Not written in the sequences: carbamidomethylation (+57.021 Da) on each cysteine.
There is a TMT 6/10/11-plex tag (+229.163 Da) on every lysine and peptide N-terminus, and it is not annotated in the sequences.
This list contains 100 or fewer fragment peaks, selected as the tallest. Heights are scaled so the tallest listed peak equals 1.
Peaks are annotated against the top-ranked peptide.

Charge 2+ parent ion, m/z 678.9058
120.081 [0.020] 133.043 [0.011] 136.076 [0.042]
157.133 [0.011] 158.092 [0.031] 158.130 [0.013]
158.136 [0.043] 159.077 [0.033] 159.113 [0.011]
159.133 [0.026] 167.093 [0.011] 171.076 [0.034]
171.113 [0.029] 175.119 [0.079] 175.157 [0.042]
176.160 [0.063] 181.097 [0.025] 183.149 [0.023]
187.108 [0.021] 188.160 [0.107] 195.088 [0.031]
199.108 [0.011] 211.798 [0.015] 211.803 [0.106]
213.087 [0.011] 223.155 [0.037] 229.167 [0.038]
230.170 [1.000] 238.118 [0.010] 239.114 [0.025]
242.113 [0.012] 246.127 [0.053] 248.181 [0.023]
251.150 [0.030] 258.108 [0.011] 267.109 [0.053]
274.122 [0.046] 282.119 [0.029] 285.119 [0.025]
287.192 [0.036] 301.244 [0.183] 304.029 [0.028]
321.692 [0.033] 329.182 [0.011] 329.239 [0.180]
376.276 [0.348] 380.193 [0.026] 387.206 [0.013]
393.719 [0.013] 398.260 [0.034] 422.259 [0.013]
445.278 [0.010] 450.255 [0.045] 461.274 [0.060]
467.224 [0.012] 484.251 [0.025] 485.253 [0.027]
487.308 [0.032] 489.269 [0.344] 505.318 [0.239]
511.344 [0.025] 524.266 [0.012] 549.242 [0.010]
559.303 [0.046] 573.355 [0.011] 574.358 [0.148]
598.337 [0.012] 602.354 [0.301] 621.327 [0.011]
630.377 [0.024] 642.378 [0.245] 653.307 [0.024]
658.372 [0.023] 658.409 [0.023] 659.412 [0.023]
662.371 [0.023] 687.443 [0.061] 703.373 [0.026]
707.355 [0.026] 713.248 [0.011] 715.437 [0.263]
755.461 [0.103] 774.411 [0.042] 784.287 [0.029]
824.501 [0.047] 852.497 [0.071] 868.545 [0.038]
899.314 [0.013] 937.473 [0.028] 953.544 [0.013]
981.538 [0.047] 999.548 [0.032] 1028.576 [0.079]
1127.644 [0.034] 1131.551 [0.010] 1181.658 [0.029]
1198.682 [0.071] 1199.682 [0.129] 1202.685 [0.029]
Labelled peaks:
376.28	y1+ +K
505.32	y2+ +E
642.38	y3+ +H
755.46	y4+ +L
868.55	y5+ +L
1028.58	y6+ +C
329.24	b1+ +V
489.27	b2+ +C
602.35	b3+ +L
715.44	b4+ +L
852.50	b5+ +H
981.54	b6+ +E
487.31	y2-H2O+
301.24	a1+
461.27	a2+
574.36	a3+
687.44	a4+
824.50	a5+
953.54	a6+
223.16	internal-LH-CO
239.11	internal-HE-CO
246.13	internal-CL-CO
251.15	internal-LH
267.11	internal-HE
274.12	internal-CL
380.19	internal-LHE
387.21	internal-CLL
524.27	internal-CLLH
133.04	immonium C(cam)
230.17	tag ion
Shortlist:
1) VCLLHEK (99%)
Precursor mass error: -2.2 ppm
Share of listed intensity explained: 67%
Bond coverage: 6 of 6
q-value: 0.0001
Order not shown by the fragments: none

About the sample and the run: Sample species: Mus musculus. Sample conditions: material: liver. The enzyme used for digestion was trypsin. Acquired on Q Exactive HF.